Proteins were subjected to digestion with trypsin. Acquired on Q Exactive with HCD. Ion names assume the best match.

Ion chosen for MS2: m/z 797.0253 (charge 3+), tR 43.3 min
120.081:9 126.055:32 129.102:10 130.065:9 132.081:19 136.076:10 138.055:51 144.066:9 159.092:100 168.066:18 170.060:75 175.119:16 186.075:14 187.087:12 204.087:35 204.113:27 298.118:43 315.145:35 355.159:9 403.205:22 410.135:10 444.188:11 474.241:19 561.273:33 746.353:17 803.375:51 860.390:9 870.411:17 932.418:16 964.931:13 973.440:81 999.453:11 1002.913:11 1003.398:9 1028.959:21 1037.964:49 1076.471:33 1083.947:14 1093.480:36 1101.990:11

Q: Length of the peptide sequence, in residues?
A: Length: 23 residues.

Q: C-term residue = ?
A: Arginine (R)

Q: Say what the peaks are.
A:
175.119  y1 +R
403.205  y4 +GGN
474.241  y5 +A
561.273  y6 +S
746.353  y8 +GQ
803.375  y9 +G
932.418  y10 +E
1076.471  y12 +GS
860.390  y18^2+
973.440  y20^2+ +PE
1037.964  y21^2+ +E
1101.990  y22^2+ +Q
315.145  b2 +WQ
444.188  b3 +E
964.931  y20-NH3^2+
1028.959  y21-H2O^2+
1093.480  y22-NH3^2+
298.118  b2-NH3
355.159  internal-QEP
120.081  Imm-F
159.092  Imm-W

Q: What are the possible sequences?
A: WQEPERPAGFDGSEGGQSAGGNR
Assignment confidence: 99%

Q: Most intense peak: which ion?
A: That's Imm-W at m/z 159.092, in other words the immonium ion of tryptophan.

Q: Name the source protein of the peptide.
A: ATP-dependent RNA helicase bel (bel, Q9VHP0), residues 202 to 224 (other genes whose proteins hold it: 1).

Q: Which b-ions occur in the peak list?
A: b2 and b3.

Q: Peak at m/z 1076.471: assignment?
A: At m/z 1076.471: y12, corresponding to the last 12 residues (GSEGGQSAGGNR), charge 1+.